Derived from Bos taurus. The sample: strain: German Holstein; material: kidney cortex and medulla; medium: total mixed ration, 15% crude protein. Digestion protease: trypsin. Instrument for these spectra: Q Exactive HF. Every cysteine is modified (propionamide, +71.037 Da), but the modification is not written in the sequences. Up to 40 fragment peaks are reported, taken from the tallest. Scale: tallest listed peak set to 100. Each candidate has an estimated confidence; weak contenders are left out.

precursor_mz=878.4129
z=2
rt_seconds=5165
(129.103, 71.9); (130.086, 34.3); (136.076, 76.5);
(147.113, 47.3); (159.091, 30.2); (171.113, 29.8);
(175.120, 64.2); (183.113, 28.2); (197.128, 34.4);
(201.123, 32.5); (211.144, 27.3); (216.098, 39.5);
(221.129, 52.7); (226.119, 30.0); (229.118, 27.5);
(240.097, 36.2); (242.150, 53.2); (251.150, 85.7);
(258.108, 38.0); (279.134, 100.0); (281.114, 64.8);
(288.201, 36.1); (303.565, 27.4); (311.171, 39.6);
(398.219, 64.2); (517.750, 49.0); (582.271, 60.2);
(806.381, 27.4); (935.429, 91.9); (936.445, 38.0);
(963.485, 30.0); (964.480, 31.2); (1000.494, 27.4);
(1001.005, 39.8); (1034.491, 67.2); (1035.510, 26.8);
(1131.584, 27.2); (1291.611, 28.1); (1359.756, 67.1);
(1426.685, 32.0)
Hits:
1. NPVNYFAEVEQLAFD - probable
Modified residues: none
Molecular formula: C81H114N18O26
Theoretical neutral mass: 1754.8152 Da
Intensity explained: 22%
Species: Bos taurus
Neutral mass: 1754.811 Da
Termini: one end was not made by the enzyme
Order taken from the database: N1-V3, N4-A7, E10-Q11, L12-A13, F14-D15
Fragment assignments: 935.429 -> b(8); 136.076 -> imm(Y); 1034.491 -> b(9); 281.114 -> y(2); 311.171 -> b(3); 1291.611 -> b(11); 806.381 -> b(7)